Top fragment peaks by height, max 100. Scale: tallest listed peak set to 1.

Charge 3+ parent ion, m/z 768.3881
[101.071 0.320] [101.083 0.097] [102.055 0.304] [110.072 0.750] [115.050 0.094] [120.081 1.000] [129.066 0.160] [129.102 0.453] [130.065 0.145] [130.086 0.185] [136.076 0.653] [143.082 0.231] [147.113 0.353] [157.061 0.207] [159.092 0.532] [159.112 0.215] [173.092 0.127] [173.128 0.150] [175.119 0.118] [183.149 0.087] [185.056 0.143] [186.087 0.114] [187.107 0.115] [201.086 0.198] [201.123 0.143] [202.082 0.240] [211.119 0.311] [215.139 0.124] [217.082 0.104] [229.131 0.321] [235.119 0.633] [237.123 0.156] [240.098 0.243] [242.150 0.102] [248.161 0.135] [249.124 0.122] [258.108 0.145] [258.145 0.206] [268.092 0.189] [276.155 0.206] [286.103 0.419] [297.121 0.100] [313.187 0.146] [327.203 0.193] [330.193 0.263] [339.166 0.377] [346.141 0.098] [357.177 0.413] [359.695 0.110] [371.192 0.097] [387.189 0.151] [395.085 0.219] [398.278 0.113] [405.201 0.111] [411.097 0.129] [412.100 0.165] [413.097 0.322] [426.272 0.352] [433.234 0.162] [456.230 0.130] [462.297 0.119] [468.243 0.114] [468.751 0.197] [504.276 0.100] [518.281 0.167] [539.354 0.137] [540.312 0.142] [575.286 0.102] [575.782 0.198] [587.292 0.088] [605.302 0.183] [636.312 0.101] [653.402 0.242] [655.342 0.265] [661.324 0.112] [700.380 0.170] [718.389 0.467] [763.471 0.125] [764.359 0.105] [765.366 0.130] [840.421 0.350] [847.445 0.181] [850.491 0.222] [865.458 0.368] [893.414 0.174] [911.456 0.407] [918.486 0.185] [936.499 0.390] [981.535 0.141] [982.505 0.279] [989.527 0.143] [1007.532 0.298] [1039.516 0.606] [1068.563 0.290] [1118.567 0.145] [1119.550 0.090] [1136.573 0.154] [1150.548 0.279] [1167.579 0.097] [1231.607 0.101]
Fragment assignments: 101.071 = imm(Q), 102.055 = imm(E), 110.072 = imm(H), 120.081 = imm(F), 129.066 = int. GA, 129.102 = y1-18, 130.086 = y1-17, 143.082 = int. AA, 147.113 = y1, 173.092 = int. AE-28, 186.087 = int. QG, 201.086 = int. AE, 235.119 = b2, 240.098 = int. QE-18, 242.150 = int. LQ, 258.108 = int. QE, 258.145 = y2-18, 276.155 = y2, 330.193 = b3-18, 359.695 = b6(2+), 371.192 = int. LQE, 387.189 = y3-18, 405.201 = y3, 433.234 = b7(2+), 456.230 = y8(2+), 468.243 = int. PLQE, 468.751 = b8(2+), 504.276 = b9(2+), 518.281 = y4, 575.286 = y11-18(2+), 575.782 = y11-17(2+), 587.292 = b5-18, 605.302 = b5, 655.342 = y5, 661.324 = b12(2+), 700.380 = b6-18, 718.389 = b6, 840.421 = y7, 847.445 = b7-18, 865.458 = b7, 911.456 = y8, 918.486 = b8-18, 936.499 = b8, 982.505 = y9, 989.527 = b9-18, 1007.532 = b9, 1039.516 = y10, 1118.567 = b10-18, 1119.550 = b10-17, 1136.573 = b10, 1150.548 = y11-17, 1167.579 = y11
Potential peptides:
- HPLQELFAAEQGAAGQHLEEK, almost certain, 99%
Mods: none
Theoretical neutral mass: 2302.1342 Da
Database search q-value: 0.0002
Source protein: Coatomer subunit beta' (beta'COP, O62621)
Position in protein: 836-856

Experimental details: The sample is from Drosophila melanogaster. Proteins were cut into peptides with trypsin. Instrument used: Q Exactive. Fragmentation used: HCD.